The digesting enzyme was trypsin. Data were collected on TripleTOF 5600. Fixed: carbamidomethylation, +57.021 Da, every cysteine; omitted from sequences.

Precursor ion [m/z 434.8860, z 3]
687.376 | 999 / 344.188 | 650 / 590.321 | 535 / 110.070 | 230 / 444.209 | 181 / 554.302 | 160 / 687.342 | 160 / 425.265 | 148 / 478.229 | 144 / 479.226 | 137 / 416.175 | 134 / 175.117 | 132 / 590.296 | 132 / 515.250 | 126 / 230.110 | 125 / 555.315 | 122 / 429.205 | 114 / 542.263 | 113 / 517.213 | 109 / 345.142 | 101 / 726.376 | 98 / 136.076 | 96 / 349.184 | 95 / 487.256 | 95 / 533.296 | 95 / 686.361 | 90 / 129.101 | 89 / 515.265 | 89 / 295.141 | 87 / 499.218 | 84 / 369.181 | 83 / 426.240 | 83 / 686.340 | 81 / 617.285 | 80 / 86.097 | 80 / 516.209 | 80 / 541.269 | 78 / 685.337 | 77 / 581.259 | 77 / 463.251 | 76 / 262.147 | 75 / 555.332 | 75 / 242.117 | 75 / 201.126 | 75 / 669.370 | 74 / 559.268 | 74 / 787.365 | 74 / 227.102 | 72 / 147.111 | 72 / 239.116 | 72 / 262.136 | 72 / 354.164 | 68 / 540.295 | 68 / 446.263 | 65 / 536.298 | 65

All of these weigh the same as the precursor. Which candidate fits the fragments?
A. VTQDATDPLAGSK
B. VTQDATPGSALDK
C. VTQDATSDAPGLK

B - VTQDATPGSALDK.

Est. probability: 0.99
Interpreted peaks:
y1: 147.111
y2: 262.136
y4: 446.263
y5: 533.296
y6: 590.321
y7: 687.376
y7++: 344.188
b2: 201.126
b4: 444.209
b5: 515.250
y7-H2O: 669.370
y10-NH3++: 479.226
a5: 487.256
precursor-NH3+++: 429.205
PGS internal: 242.117
TQD internal: 345.142
PGSAL internal: 426.240
imm L/I: 86.097